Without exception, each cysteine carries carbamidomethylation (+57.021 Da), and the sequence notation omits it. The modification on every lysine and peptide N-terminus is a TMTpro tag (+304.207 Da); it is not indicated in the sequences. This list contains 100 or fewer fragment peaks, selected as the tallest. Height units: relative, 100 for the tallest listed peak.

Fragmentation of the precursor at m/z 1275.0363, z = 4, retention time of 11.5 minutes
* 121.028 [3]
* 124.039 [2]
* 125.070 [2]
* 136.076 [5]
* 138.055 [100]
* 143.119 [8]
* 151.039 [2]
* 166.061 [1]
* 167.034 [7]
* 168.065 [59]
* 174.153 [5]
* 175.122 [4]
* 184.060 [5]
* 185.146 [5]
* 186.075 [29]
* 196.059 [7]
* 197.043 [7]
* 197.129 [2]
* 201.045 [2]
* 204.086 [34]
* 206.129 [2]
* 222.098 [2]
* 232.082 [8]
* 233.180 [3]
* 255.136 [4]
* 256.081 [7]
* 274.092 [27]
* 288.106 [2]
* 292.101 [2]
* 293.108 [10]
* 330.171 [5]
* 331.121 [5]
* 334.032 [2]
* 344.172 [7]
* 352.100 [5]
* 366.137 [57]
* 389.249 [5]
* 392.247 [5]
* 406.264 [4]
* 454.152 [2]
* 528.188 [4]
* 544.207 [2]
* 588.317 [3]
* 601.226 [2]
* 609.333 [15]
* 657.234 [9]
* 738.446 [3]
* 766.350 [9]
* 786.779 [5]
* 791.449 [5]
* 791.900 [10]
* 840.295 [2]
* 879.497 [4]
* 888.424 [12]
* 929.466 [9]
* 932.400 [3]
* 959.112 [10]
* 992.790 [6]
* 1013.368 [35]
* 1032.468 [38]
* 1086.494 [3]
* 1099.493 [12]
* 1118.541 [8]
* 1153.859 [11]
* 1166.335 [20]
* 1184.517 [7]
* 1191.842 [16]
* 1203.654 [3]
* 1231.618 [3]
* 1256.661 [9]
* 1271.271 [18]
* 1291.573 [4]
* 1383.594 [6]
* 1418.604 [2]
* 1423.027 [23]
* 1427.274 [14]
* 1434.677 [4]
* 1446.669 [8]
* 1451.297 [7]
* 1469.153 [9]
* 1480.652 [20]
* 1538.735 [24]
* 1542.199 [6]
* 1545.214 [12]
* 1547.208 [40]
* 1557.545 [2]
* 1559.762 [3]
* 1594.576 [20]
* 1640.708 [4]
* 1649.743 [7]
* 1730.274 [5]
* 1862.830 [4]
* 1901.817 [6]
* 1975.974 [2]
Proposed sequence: SPYYN[Glycan:HexNAc4Hex5NeuAc2]VSDEISFHCYDGYTLR at M+2
Estimated confidence: 0.90
Modifications: an N-glycan of composition HexNAc4Hex5NeuAc2 on N5 | Matched intensity: 44% | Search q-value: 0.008 | Protein's organism: Homo sapiens | Order not fixed by the main ion series: P2-N5, V6-E9, H13-D16, G17-Y18, T19-R21
Fragment annotation: 138.06 = oxonium HexNAc fragment | 168.07 = oxonium HexNAc-2H2O | 366.14 = oxonium HexHexNAc | 1547.21 = Y1++ | 204.09 = oxonium HexNAc | 186.08 = oxonium HexNAc-H2O | 274.09 = oxonium NeuAc-H2O | 609.33 = y5+ | 1099.49 = Y2+++ | 657.23 = oxonium HexHexNAcNeuAc | 766.35 = y12++ | 929.47 = b5+ | 1184.52 = y9+ | 136.08 = Imm-Y | 392.25 = b1+ | 389.25 = y3+ | 528.19 = oxonium Hex2HexNAc | 1559.76 = b11+ | 292.10 = oxonium NeuAc | 1418.60 = y11+

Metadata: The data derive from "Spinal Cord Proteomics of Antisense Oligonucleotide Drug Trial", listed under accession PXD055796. The biological source of the sample is Homo sapiens. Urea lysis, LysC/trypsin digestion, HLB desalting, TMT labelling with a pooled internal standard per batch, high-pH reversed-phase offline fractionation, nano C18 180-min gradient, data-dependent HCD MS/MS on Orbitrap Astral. Recorded for this sample: run type: fraction series; material: spinal cord tissue; extract: high-pH reversed-phase peptide fraction; fraction: 55. Protease for the digest: trypsin. Note that the data were acquired on Orbitrap Astral with HCD fragmentation.